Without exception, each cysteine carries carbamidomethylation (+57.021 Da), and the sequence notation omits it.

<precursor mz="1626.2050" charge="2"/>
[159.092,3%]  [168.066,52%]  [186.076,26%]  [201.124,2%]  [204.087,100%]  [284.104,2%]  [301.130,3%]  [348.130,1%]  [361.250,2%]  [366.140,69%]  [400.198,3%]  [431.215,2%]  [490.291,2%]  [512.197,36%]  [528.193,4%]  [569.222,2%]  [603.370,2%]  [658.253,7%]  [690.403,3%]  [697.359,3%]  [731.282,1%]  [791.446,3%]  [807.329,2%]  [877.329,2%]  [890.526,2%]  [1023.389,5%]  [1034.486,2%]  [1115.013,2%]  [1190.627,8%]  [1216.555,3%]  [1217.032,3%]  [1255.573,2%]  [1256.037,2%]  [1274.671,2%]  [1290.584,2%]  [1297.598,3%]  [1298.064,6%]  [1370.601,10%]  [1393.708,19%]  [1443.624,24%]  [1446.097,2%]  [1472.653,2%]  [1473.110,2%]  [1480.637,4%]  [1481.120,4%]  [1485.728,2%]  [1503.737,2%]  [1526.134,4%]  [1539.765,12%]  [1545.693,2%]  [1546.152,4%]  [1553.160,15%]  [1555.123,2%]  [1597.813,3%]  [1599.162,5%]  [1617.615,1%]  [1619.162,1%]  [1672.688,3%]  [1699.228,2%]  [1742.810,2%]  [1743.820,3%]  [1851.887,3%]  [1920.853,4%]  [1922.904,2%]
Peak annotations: 361.25 = y3; 490.29 = y4; 603.37 = y5; 690.40 = y6; 791.45 = y7; 890.53 = y8; 301.13 = b2; 400.20 = b3; 284.10 = b2-NH3; 168.07 = HexNAc-2H2O oxonium; 186.08 = HexNAc-H2O oxonium; 204.09 = HexNAc oxonium; 366.14 = HexHexNAc oxonium; 512.20 = HexHexNAcFuc oxonium; 528.19 = Hex2HexNAc oxonium; 697.36 = Y1(2+); 1190.63 = Y0; 1393.71 = Y1; 1539.77 = Y1+Fuc; 201.12 = int(VT); 431.22 = int(TSLE); 159.09 = imm(W)
Possible identities:
- WNVTSLETLK plus an N-glycan near 2061 Da; its composition is open (prob. 90%)

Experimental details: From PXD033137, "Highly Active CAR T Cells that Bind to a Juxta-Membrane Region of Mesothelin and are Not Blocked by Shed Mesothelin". Derived from Homo sapiens. Proteins were cut into peptides with trypsin. Data acquired on Orbitrap Fusion.